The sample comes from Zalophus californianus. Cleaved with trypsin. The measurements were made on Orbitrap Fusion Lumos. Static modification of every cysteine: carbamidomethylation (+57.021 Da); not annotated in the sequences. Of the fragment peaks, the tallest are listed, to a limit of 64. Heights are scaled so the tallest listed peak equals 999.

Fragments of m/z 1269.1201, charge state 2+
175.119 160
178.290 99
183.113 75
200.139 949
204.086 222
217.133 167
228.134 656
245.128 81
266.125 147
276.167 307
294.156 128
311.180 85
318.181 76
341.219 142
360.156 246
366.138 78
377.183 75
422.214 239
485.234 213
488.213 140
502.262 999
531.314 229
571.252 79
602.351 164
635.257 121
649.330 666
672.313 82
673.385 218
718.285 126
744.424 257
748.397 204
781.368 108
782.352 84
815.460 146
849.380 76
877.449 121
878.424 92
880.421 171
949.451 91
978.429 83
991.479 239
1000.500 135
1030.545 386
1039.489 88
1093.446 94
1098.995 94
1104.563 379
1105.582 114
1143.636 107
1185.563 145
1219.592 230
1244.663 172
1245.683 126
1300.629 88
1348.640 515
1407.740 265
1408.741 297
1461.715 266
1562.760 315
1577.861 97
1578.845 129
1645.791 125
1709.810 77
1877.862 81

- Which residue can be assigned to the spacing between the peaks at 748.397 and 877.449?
  The two peaks differ by 129.052; this matches glutamate (E), residue mass 129.043.

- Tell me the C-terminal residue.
  R, arginine.

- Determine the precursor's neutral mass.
  Using (m/z − 1.00728) × 2, the mass is 2536.226 Da.

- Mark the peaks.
  175.119 is y1; 276.167 is y2; 502.262 is y4; 649.330 is y5; 748.397 is y6; 877.449 is y7; 991.479 is y8; 1104.563 is y9; 1219.592 is y10; 1348.640 is y11; 1461.715 is y12; 1562.760 is y13; 1709.810 is y14; 1098.995 is y18^2; 228.134 is b2; 341.219 is b3; 485.234 is y4-17; 1300.629 is b11-18; 200.139 is a2; 217.133 is int. PF-28; 245.128 is int. PF; 360.156 is int. PFD; 488.213 is int. PFDQ

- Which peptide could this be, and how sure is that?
  NIIPFDQM(ox)TIEDLNEVFPETR (confident, 99%)
Probably mixed in: GVHQPFDVSAFNASYSDSGLFGIYTISQAAAAGDVIK (3+, m/z 1268.62): 294.156 is b3; 422.214 is b4; 531.314 is y5; 602.351 is y6; 673.385 is y7; 744.424 is y8; 815.460 is y9; 1030.545 is y11; 1143.636 is y12; 1185.563 is b11; 1407.740 is y14; 1577.861 is y16